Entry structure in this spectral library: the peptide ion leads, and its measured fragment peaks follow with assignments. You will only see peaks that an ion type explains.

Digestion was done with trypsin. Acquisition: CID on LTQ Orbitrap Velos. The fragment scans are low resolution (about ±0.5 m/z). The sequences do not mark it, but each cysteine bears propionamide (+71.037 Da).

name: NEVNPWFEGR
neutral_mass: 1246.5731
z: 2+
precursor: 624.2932
mz: [791.4, 905.4, 1004.5, 343.1, 457.2, 244.0, 615.4, 722.4, 906.4, 792.5, 1005.6, 508.3, 361.1, 694.4, 226.1, 1016.6, 870.5, 740.3, 396.3, 440.2, 326.1]
intensity: [100, 92, 50, 37, 24, 20, 20, 20, 18, 18, 13, 10, 8, 7, 7, 5, 5, 4, 4, 4, 4]
assignment: ["y6", "y7", "y8", "b3", "b4", "b2", "prec-18(2+)", "b6-18", "y7 M+1", "y6 M+1", "y8 M+1", "y4", "y3", "y5", "b2-18", "b8", "b7-17", "b6", "y6(2+)", "b4-17", "b3-17"]
Estimated probability: 99%

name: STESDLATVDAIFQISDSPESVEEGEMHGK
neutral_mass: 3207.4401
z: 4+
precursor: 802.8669
mz: [1003.7, 866.2, 766.1, 930.2, 787.6, 669.5, 769.4, 708.5, 665.0, 809.7, 1007.8, 1153.3, 1060.3, 1203.7, 704.4, 1090.6, 916.4, 886.5, 897.6, 836.1, 1185.6, 904.5, 1072.5, 658.4, 707.3, 633.3, 686.4, 839.9, 888.5, 831.2, 1019.3, 1015.6]
intensity: [100, 100, 64, 62, 31, 27, 25, 24, 23, 22, 20, 15, 15, 15, 14, 13, 12, 11, 11, 11, 10, 9, 8, 7, 7, 7, 7, 6, 6, 6, 5, 5]
assignment: ["y18(2+)", "y16(2+)", "y14(2+)", "y17(2+)", "y7 or b15-18(2+)", "y18(3+)", "y7-18 or y21(3+)", "y13(2+)", "y12(2+)", "y15(2+)", "y28(3+)", "y21(2+)", "y19(2+)", "b12", "b7", "b11", "y8", "b9-18", "b17(2+)", "y23(3+)", "b12-18", "b9", "b11-18", "y6", "y19(3+)", "b6", "b7-18", "b16(2+)", "b17-18(2+)", "b16-18(2+)", "b10", "y9"]
Estimated probability: 99%

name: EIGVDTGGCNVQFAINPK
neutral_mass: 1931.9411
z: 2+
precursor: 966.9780
mz: [817.4, 1318.7, 845.8, 1419.8, 1098.4, 689.4, 1534.7, 1575.7, 358.1, 1535.7, 1261.6, 1319.7, 1030.6, 542.3, 1373.6, 1116.5, 1690.8, 1689.7, 837.1, 768.1, 1099.5, 1576.7, 1420.8, 1204.6, 1262.6, 818.4, 1031.5, 1557.7, 1374.7, 1462.7, 597.3, 710.5, 1444.6, 1205.7, 690.4, 800.5, 1558.8, 1244.5, 341.1, 1672.8, 885.3, 1226.5, 1445.7, 471.2, 729.2]
intensity: [100, 78, 68, 62, 59, 58, 57, 56, 54, 50, 46, 45, 42, 37, 36, 33, 32, 32, 29, 27, 27, 26, 25, 22, 22, 22, 19, 18, 18, 17, 17, 17, 17, 16, 15, 15, 14, 14, 12, 11, 11, 11, 10, 10, 10]
assignment: ["y7", "y12", "y16(2+)", "y13", "b11-18", "y6", "y14", "b15", "y3", "y14 M+1", "y11", "y12 M+1", "y9", "y5", "b13-18", "b11", "y16", "b16", "y16-18(2+)", "y14(2+)", "b11-18 M+1", "b15 M+1", "y13 M+1", "y10", "y11 M+1", "y7 M+1", "y9 M+1", "b15-18", "b13-18 M+1", "b14", "b6-18", "y13(2+)", "b14-18", "y10 M+1", "y6 M+1", "y7-17", "b15-18 M+1", "b12", "y3-17", "b16-17 or y16-18", "b9-18", "b12-18", "b14-18 M+1", "y4", "b8"]
Estimated probability: 99%

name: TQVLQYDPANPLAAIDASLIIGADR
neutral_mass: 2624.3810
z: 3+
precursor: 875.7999
mz: [1048.3, 1104.9, 982.7, 644.5, 1133.3, 418.2, 1030.6, 531.3, 742.1, 1168.9, 848.5, 798.5, 706.6, 891.8, 1130.5, 991.8, 757.5, 1031.7, 844.6, 733.4, 645.4, 1143.8, 361.3, 1131.6, 1028.8, 915.6, 947.2, 849.6, 1092.9, 1149.4, 1596.0, 845.7, 532.3, 748.4, 419.2, 1214.8, 1012.6, 1411.7, 856.2, 570.4, 935.0, 1016.6, 1340.7, 670.8, 1482.9]
intensity: [100, 81, 64, 36, 30, 28, 26, 25, 22, 20, 18, 16, 15, 13, 12, 12, 11, 11, 11, 10, 9, 9, 8, 8, 8, 7, 6, 6, 6, 6, 6, 5, 5, 5, 5, 5, 5, 4, 4, 4, 4, 4, 4, 4, 4]
assignment: ["b20(2+)", "b21(2+)", "b19-18(2+)", "y6", "b22(2+)", "y4", "y10", "y5", "b14(2+)", "b23(2+)", "b7", "b15(2+)", "b13(2+)", "b17(2+)", "b10", "b19(2+)", "y7", "y10 M+1", "y8", "b6", "y6 M+1", "y11", "y3", "b10 M+1", "y20(2+)", "y9", "y19(2+)", "b7 M+1", "y21(2+)", "y22(2+)", "b15", "y8 M+1", "y5 M+1", "y15(2+)", "y4 M+1", "y12", "y10-18", "b13", "b16(2+)", "b5", "b18(2+)", "b9", "b12", "b12(2+)", "b14"]
Estimated probability: 99%